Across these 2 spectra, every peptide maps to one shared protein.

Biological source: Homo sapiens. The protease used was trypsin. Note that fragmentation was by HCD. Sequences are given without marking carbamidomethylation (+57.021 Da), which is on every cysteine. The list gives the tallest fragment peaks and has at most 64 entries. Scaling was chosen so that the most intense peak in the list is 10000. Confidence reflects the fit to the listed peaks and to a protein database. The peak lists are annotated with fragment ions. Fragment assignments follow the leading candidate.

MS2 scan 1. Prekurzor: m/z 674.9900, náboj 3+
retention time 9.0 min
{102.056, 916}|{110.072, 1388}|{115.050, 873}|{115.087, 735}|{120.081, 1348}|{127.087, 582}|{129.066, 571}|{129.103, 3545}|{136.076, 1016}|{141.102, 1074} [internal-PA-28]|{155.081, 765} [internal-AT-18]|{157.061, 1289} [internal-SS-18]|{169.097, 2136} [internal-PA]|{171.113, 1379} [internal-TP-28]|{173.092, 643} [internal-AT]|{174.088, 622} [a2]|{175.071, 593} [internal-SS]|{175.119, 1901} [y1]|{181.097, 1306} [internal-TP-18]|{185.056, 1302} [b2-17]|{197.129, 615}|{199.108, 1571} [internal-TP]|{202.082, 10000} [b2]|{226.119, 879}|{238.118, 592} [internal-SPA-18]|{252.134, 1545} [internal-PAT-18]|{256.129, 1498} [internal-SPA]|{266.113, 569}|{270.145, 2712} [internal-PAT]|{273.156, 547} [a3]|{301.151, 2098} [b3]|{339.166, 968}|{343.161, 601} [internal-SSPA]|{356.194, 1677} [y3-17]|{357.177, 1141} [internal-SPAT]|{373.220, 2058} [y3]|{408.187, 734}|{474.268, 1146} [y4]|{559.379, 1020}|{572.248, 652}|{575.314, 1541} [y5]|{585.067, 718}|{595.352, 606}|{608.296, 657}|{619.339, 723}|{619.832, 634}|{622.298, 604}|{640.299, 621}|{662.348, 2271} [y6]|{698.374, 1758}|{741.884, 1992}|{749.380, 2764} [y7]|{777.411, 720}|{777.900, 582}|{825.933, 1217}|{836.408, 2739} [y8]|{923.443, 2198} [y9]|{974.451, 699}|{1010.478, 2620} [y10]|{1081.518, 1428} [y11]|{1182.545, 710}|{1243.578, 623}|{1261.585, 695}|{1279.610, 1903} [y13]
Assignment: SNVSSPATPTASSSSSTTPTR (0.99)

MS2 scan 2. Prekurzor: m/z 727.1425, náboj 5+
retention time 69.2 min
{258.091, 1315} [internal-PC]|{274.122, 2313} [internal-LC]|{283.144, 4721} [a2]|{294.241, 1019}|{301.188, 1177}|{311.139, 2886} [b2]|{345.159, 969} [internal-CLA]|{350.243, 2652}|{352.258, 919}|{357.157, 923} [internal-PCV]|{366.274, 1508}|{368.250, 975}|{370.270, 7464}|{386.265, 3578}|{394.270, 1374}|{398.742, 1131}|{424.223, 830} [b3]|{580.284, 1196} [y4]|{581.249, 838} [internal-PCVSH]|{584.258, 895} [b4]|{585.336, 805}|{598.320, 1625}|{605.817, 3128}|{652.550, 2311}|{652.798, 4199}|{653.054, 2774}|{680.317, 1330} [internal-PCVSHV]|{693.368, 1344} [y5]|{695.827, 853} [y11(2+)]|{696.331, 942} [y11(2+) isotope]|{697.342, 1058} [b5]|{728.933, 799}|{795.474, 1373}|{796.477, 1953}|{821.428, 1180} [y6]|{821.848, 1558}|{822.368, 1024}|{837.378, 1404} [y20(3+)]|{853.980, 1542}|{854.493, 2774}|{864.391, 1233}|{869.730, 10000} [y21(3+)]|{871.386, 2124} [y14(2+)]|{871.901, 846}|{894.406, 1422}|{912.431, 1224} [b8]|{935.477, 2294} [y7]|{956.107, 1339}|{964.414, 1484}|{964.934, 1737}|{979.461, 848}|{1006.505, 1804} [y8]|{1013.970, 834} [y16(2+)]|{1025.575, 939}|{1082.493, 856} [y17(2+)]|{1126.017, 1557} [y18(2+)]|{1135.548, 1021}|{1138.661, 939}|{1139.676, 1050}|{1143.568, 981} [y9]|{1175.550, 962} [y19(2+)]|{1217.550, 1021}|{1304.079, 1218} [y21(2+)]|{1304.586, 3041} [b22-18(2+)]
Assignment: YFLCLASGIPCVSHVWVHDSCHANQLQNYR (0.99)

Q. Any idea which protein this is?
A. TP53-binding protein 1 (TP53BP1, Q12888).